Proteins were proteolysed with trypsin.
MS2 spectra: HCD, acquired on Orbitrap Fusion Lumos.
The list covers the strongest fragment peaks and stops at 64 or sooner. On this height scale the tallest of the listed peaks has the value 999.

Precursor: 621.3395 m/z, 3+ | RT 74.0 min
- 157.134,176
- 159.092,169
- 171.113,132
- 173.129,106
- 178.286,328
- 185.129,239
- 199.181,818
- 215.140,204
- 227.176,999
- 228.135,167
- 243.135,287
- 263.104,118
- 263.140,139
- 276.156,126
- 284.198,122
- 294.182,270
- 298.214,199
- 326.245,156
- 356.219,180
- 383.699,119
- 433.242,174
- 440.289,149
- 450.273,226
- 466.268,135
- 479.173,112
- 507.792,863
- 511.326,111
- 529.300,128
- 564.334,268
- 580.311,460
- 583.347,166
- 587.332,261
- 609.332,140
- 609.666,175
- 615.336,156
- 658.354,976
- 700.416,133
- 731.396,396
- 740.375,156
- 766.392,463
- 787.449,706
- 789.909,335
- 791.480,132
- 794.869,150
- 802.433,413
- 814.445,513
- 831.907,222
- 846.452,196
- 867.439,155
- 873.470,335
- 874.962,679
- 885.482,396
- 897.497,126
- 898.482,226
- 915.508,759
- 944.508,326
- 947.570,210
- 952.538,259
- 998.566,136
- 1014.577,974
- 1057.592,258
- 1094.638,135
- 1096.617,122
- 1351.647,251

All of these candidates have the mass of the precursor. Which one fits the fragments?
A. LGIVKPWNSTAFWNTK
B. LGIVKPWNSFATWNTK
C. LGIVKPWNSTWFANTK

Chosen: C (LGIVKPWNSTWFANTK). b and y ions matched to peaks: 11 for A, 8 for B and 13 for C.

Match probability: 99%
Peak annotations: 874.96 is y15++ | 766.39 is y6 | 580.31 is y5 | 789.91 is y13++ | 1351.65 is y11 | 846.45 is y14++ | 433.24 is y4 | 159.09 is imm. W | 615.34 is parent-H2O+++ | 740.38 is y12++ | 867.44 is y7 | 171.11 is b2 | 284.20 is b3 | 1096.62 is b10 | 383.70 is y6++